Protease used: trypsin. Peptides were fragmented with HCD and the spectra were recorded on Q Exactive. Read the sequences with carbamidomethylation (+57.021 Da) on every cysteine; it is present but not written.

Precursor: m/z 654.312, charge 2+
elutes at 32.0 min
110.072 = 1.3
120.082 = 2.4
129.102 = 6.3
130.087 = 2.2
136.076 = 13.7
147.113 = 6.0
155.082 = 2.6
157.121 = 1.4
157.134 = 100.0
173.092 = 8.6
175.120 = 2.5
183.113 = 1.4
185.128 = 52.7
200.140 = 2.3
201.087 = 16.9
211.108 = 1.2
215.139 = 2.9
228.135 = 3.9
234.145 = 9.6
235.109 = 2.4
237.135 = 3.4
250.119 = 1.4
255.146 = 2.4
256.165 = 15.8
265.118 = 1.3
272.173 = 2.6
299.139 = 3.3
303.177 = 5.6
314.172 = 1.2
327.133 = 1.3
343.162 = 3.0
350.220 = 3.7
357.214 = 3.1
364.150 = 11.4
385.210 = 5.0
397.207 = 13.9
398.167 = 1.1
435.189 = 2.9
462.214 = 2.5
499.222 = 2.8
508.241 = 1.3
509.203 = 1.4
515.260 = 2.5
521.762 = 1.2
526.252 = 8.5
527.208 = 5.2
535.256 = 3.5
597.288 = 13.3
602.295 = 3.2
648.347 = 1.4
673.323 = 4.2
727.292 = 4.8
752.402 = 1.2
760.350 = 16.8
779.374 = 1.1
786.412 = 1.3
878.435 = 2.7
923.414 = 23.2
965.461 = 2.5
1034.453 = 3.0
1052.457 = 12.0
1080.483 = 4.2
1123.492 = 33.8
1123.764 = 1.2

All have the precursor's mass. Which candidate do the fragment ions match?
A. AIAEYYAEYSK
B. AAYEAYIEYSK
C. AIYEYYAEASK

Selected: A, AIAEYYAEYSK.

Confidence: secure
Annotation:
147.113  y1
234.145  y2
397.207  y3
526.252  y4
597.288  y5
760.350  y6
923.414  y7
462.214  y7++
1052.457  y8
1123.492  y9
185.128  b2
256.165  b3
385.210  b4
129.102  y1-H2O
130.087  y1-NH3
508.241  y4-H2O
1034.453  y8-H2O
157.134  a2
357.214  a4
173.092  internal AE-CO
201.087  internal AE
235.109  internal YA
299.139  internal YY-CO
314.172  internal IAE
327.133  internal YY
364.150  internal AEY
136.076  imm. Y